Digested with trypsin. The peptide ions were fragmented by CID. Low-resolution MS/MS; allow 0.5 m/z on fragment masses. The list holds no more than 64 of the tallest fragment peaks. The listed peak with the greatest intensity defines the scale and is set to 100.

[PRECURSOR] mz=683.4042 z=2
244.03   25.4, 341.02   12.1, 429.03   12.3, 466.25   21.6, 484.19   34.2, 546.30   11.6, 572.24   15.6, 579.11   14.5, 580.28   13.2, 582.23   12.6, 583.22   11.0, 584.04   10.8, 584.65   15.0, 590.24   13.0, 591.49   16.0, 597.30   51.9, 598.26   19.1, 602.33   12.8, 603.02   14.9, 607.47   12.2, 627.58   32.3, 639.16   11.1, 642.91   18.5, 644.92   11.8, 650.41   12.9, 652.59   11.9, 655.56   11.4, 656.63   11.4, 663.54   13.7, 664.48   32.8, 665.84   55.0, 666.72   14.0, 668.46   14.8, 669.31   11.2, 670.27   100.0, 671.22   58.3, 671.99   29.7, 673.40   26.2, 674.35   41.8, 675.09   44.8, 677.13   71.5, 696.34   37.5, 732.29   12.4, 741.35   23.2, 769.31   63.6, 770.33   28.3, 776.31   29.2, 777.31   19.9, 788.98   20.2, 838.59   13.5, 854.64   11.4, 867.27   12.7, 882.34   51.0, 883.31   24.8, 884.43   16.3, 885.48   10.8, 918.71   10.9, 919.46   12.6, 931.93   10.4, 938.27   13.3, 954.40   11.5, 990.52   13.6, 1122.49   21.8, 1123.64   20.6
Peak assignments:
| m/z | ion |
|---|---|
| 670.27 | y6 |
| 769.31 | y7 |
| 597.30 | b6 |
| 882.34 | y8 |
| 675.09 | parent-NH3^2 |
| 674.35 | parent-H2O^2 |
| 696.34 | b7 |
| 484.19 | b5 |
| 770.33 | y7 M+1 |
| 244.03 | y2 |
| 883.31 | y8 M+1 |
| 1122.49 | b11 |
| 466.25 | b5-H2O |
| 598.26 | b6 M+1 |
Proposed sequence: VVLTAIVPDDVPK 90%
Mods: none
Elemental formula: C63H108N14O19
Calculated mass: 1364.7915 Da
Error: +1.7 ppm
Intensity explained: 38%
Backbone bonds with an ion: 4 of 12
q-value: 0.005
Measured neutral mass: 1364.794 Da